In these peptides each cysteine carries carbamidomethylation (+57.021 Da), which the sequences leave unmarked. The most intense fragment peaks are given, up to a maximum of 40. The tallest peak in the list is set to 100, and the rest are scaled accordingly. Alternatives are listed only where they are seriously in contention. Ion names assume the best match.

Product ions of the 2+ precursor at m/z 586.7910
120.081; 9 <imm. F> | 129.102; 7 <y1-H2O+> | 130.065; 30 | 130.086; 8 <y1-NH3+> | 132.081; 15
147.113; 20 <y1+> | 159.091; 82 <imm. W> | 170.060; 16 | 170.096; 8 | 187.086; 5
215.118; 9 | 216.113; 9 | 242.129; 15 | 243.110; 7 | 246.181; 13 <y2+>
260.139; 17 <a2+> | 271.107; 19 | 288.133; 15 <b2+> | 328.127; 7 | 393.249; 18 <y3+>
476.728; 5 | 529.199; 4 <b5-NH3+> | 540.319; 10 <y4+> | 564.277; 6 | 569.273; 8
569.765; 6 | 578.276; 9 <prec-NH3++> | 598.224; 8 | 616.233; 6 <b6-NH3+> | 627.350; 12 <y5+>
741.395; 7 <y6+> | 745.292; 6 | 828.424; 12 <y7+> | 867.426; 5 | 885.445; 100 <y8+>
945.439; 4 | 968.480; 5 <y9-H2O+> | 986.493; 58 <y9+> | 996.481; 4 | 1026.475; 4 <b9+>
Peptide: WTGSNSFFVK (0.99)
Modified residues: none; Elemental formula: C56H77N13O15; Theoretical neutral mass: 1171.5662 Da; Explained intensity: 68%; Neutral mass: 1171.567 Da; Residues whose order the peaks leave open: none

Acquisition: Sample details: run type: standard; material: synthetic tryptic peptide pool. Mass spectrometer: Orbitrap Fusion ETD. Fragmentation method: HCD. The sample consists of synthetic peptides.